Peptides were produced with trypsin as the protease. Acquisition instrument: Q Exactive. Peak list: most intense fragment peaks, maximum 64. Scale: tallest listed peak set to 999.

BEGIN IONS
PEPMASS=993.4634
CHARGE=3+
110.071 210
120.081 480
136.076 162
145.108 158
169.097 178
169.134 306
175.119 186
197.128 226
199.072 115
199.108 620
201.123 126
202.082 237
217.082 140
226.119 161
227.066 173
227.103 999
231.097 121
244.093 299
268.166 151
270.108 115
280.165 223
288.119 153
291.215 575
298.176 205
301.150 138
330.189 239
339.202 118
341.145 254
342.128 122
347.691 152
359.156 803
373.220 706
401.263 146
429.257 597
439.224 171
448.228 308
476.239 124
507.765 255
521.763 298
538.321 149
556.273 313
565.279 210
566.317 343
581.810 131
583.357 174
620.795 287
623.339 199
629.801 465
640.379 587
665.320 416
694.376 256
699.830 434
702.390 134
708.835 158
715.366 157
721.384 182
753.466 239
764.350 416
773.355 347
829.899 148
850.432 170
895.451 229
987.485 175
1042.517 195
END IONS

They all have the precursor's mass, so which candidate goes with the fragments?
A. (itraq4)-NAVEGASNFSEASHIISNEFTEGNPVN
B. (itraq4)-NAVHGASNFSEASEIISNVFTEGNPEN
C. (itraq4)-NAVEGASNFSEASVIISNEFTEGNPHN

The answer is B, (itraq4)-NAVHGASNFSEASEIISNVFTEGNPEN.

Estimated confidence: 99%
Peak assignments: 110.07 -> imm(H); 120.08 -> imm(F); 145.11 -> tag ion; 199.07 -> internal SE-H2O; 199.11 -> internal PE-CO; 201.12 -> internal IS; 202.08 -> internal SN; 217.08 -> internal SE; 227.10 -> internal PE; 231.10 -> internal TE; 244.09 -> y2-H2O; 270.11 -> internal SEA-H2O; 288.12 -> internal SEA; 301.15 -> internal SNV; 330.19 -> b2; 341.15 -> y3-H2O; 342.13 -> y3-NH3; 347.69 -> b6++; 359.16 -> y3; 401.26 -> a3; 429.26 -> b3; 439.22 -> b8-H2O++; 448.23 -> b8++; 521.76 -> b9++; 538.32 -> a4; 556.27 -> b10-H2O++; 565.28 -> b10++; 566.32 -> b4; 620.80 -> b11-H2O++; 623.34 -> b5; 629.80 -> b11++; 665.32 -> b12++; 694.38 -> b6; 699.83 -> b13-H2O++; 708.84 -> b13++; 764.35 -> b14-H2O++; 773.36 -> b14++; 829.90 -> b15++; 895.45 -> b8; 1042.52 -> b9